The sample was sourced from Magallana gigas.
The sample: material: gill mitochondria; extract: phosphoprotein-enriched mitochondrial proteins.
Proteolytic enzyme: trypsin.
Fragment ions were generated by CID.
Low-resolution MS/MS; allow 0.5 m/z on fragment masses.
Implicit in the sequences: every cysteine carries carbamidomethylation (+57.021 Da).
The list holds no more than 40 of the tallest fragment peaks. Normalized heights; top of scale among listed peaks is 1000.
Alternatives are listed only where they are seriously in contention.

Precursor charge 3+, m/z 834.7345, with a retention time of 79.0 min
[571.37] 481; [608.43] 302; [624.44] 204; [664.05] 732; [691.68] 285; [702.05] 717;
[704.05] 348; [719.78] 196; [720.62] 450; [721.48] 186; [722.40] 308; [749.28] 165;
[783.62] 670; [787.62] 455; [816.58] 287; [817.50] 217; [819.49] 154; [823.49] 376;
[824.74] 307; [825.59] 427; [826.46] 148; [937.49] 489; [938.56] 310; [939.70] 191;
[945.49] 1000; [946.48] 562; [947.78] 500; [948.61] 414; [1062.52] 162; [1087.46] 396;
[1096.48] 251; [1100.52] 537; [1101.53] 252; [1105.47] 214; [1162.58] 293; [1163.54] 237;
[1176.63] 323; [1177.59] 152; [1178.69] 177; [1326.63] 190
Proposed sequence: GKWVHPEIDNPEYTPDSNLYK
Reliability: good, 90%
Modified residues: none
Mass error: -1.9 ppm
Bond coverage: 7 of 20
Order not fixed by the main ion series: G1-H5, P6-D9, P11-E12, T14-D16, S17-Y20
Fragment assignments:
[571.37] 481 (?); [608.43] 302 (b5); [624.44] 204 (y5); [664.05] 732 (y11^2); [691.68] 285 (?); [702.05] 717 (b12^2);
[704.05] 348 (?); [719.78] 196 (?); [720.62] 450 (?); [721.48] 186 (?); [722.40] 308 (?); [749.28] 165 (?);
[783.62] 670 (b13^2); [787.62] 455 (?); [816.58] 287 (?); [817.50] 217 (?); [819.49] 154 (y7-NH3); [823.49] 376 (?);
[824.74] 307 (?); [825.59] 427 (?); [826.46] 148 (?); [937.49] 489 (y8); [938.56] 310 (y8+i); [939.70] 191 (?);
[945.49] 1000 (?); [946.48] 562 (?); [947.78] 500 (?); [948.61] 414 (?); [1062.52] 162 (b9); [1087.46] 396 (?);
[1096.48] 251 (?); [1100.52] 537 (y9); [1101.53] 252 (y9+i); [1105.47] 214 (?); [1162.58] 293 (?); [1163.54] 237 (?);
[1176.63] 323 (b10); [1177.59] 152 (b10+i); [1178.69] 177 (b20^2); [1326.63] 190 (y11)